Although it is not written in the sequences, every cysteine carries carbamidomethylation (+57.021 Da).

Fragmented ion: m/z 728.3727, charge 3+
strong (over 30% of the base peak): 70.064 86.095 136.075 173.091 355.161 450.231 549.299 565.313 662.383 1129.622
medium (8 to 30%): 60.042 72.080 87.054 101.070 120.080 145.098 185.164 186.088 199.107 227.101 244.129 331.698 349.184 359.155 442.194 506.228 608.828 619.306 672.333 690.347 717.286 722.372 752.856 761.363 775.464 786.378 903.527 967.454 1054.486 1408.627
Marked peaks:
  349.18 y3
  450.23 y4
  549.30 y5
  662.38 y6
  331.70 y6(2+)
  775.46 y7
  903.53 y8
  1129.62 y10
  565.31 y10(2+)
  608.83 y11(2+)
  173.09 b2
  244.13 b3
  359.16 b4
  506.23 b5
  619.31 b6
  690.35 b7
  967.45 b9
  1054.49 b10
  1408.63 b13
  672.33 b7-H2O
  786.38 b8-H2O
  145.10 a2
  722.37 precursor-H2O(3+)
  186.09 internal AN
  199.11 internal PE-CO
  227.10 internal PE
  355.16 internal PEQ
  442.19 internal SPEQ
  70.06 Imm-P
  72.08 Imm-V
  86.10 Imm-L/I
  101.07 Imm-Q
  120.08 Imm-F
  136.08 Imm-Y
Candidate: TAADFLANYSPEQILVTSSR
Probability correct: 99%
Formula: C96H151N25O33; Theoretical neutral mass: 2182.0906 Da; Precursor mass error: +2.6 ppm; Residues whose order the peaks leave open: T1-A2, N8-Y9, P11-E12, S18-R20

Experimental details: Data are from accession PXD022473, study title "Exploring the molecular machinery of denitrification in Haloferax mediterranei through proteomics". Derived from Haloferax mediterranei ATCC 33500. Experimental condition: strain: R-4 (ATCC 33500); material: membrane fraction (detergent micelles); genotype: wild type; treatment: anaerobic with 50 mM nitrate (denitrifying); time: 6 days anaerobic incubation; medium: 20% salt water with 0.5% yeast extract; extract: Triton X-100 solubilised membrane proteins; method: reversed-phase peptide LC, positive ESI QTOF, Auto MS/MS. Peptides were generated by digestion with trypsin. Fragmentation technique: CID.